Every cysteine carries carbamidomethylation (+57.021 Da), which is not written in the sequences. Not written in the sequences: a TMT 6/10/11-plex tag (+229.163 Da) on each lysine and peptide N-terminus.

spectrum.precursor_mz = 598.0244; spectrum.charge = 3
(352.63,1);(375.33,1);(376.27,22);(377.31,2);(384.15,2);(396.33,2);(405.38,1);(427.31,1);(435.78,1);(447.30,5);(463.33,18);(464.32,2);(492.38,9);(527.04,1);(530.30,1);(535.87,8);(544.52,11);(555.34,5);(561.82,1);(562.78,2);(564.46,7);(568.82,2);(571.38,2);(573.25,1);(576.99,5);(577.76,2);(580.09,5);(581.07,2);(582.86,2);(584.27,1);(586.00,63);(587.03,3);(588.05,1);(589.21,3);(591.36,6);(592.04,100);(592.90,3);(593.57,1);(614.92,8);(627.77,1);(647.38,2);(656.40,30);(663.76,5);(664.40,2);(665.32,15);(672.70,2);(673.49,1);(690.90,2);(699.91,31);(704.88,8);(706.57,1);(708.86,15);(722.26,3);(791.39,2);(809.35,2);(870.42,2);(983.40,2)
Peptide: SLVGNLGISGTTSK
Reliability: very high, 99%
Lower-ranked matches: none close
Precursor error: +0.3 ppm | Intensity explained: 62% | Observed mass: 1791.051 Da
Annotated peaks: {"y1": 376.27, "y1 isotope": 377.31, "y2": 463.33, "y2 isotope": 464.32, "b8++": 492.38, "b9++": 535.87, "b10-H2O++": 555.34, "precursor-H2O+++": 592.04, "b11++": 614.92, "b12-H2O++": 656.40, "y4": 665.32, "b13-H2O++": 699.91, "b13++": 708.86, "y5": 722.26, "y6-H2O": 791.39, "y6": 809.35, "b8": 983.40}

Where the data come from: The biological source of the sample is Mus musculus. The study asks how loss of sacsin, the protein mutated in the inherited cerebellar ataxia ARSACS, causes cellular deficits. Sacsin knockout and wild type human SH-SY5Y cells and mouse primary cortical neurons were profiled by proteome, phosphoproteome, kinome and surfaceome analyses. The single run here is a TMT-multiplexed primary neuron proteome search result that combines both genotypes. Proteins were proteolysed with trypsin. The technique used to fragment the peptides was CID. The fragment scans are low resolution (about ±0.5 m/z).